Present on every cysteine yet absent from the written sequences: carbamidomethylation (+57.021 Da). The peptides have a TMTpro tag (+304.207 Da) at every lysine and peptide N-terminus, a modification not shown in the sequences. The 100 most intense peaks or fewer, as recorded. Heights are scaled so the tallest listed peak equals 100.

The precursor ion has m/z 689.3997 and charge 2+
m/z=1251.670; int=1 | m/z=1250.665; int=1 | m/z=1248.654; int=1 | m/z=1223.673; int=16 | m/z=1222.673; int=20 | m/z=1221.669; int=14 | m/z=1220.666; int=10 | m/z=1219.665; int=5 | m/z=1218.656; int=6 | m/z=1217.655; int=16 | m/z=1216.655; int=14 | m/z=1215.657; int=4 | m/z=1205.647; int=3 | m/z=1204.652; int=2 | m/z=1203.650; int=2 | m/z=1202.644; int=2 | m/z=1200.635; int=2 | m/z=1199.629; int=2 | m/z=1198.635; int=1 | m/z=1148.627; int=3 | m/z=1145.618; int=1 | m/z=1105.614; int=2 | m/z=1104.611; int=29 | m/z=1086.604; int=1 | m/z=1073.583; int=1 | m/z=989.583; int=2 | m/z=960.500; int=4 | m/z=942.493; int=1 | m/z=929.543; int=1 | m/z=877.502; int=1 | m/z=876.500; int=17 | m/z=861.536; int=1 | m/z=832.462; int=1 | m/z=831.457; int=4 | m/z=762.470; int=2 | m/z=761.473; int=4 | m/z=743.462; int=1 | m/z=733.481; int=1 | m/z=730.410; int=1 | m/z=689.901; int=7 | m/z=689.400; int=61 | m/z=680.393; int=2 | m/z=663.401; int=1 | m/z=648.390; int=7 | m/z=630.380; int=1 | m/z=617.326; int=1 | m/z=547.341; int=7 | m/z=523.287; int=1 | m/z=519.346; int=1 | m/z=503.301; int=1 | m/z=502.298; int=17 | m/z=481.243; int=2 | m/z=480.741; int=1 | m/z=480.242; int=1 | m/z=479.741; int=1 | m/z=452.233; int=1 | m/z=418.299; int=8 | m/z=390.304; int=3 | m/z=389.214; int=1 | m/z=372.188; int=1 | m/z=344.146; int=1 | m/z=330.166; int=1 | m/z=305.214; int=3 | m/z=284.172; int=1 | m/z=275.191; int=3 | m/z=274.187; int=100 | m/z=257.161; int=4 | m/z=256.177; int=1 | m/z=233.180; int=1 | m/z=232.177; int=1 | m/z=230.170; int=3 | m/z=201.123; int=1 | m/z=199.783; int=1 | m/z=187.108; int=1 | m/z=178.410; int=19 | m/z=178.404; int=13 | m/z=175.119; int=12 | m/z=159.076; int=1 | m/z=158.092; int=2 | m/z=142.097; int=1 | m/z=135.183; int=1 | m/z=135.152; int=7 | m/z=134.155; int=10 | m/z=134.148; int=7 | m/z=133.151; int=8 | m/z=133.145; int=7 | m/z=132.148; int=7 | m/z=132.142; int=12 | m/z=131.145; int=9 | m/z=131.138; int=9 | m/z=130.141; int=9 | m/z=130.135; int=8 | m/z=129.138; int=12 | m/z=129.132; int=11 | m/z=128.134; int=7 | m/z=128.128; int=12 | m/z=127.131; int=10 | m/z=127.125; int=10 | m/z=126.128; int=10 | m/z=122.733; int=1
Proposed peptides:
#1 LETLDLDVR (prob. 99%)
PTMs: only the fixed ones; Share of listed intensity explained: 73%; Bond coverage: 8 of 8; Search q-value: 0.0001; Protein's organism: Homo sapiens; Measured neutral mass: 1376.785 Da; Order taken from the database: none
Fragment annotation:
126.128  reporter
127.125  reporter
127.131  reporter
128.128  reporter
128.134  reporter
129.132  reporter
129.138  reporter
130.135  reporter
130.141  reporter
131.138  reporter
131.145  reporter
132.142  reporter
132.148  reporter
133.145  reporter
133.151  reporter
134.148  reporter
134.155  reporter
135.152  reporter
158.092  y1-NH3
175.119  y1
256.177  y2-H2O
257.161  y2-NH3
274.187  y2
275.191  y2 13C
305.214  tag ion
330.166  int TLD
344.146  int DLD
372.188  y3-NH3
389.214  y3
390.304  a1
418.299  b1
502.298  y4
503.301  y4 13C
519.346  a2
547.341  b2
617.326  y5
630.380  b3-H2O
648.390  b3
680.393  prec-H2O(2+)
689.400  prec(2+)
689.901  prec(2+) 13C
730.410  y6
733.481  a4
743.462  b4-H2O
761.473  b4
762.470  b4 13C
831.457  y7
832.462  y7 13C
876.500  b5
877.502  b5 13C
942.493  y8-H2O
960.500  y8
989.583  b6
1086.604  b7-H2O
1104.611  b7
1105.614  b7 13C

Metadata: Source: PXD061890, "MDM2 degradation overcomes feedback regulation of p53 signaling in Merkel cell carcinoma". Taxonomy: Homo sapiens. Cleavage enzyme: trypsin. Note that the data were acquired on Orbitrap Fusion Lumos with HCD fragmentation.